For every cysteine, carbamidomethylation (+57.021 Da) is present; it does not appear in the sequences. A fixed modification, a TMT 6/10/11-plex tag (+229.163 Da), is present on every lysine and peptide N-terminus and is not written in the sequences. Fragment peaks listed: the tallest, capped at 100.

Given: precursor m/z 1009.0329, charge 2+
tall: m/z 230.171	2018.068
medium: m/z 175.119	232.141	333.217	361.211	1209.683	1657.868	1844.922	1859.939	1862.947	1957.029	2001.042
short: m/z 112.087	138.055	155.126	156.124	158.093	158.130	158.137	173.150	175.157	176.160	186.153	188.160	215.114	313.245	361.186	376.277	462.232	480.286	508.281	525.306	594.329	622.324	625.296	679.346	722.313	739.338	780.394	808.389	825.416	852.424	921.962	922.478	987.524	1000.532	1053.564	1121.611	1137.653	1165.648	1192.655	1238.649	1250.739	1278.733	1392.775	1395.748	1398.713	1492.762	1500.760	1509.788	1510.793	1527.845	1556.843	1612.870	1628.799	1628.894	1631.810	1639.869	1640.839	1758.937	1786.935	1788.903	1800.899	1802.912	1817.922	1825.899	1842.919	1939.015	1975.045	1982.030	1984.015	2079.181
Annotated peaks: 175.119 is y1, 232.141 is y2, 361.186 is y3, 462.232 is y4, 625.296 is y5, 739.338 is y6, 852.424 is y7, 1209.683 is y8, 1395.748 is y10, 1509.788 is y11, 361.211 is b1, 508.281 is b2, 622.324 is b3, 679.346 is b4, 808.389 is b5, 1165.648 is b6, 1278.733 is b7, 1392.775 is b8, 158.093 is y1-NH3, 215.114 is y2-NH3, 722.313 is y6-NH3, 1192.655 is y8-NH3, 1492.762 is y11-NH3, 1639.869 is b10-NH3, 333.217 is a1, 480.286 is a2, 594.329 is a3, 780.394 is a5, 1137.653 is a6, 1250.739 is a7, 112.087 is immonium R-NH3, 230.171 is cleaved tag
Putative peptide: MFNGEKINYTEGR
Posterior probability: 0.99
Competing matches: none found
Molecular formula: C83[13C]8H143N21[15N]2O26S
Calculated mass: 2016.0504 Da
Backbone bonds with an ion: 12 of 12
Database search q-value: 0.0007
Source protein: Glucose-6-phosphate isomerase (GPI, P06744)
Location: 84-96
Organism: Homo sapiens
Precursor neutral mass: 2016.051 Da

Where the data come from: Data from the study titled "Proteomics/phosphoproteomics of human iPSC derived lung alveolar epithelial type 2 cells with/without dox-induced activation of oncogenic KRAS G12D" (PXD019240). The biological material was derived from Homo sapiens. Recorded for this sample: strain: iPSC line with NKX2-1 GFP and SFTPC tdTomato reporters; material: iPSC-derived alveolar epithelial type 2 cells; genotype: doxycycline-inducible KRAS G12D in AAVS1; extract: whole proteome; tmt mix: doxycycline vs vehicle. For digestion, trypsin was used. Run on Q Exactive HF-X. The software merged each recognised isotope cluster into one peak at charge 1.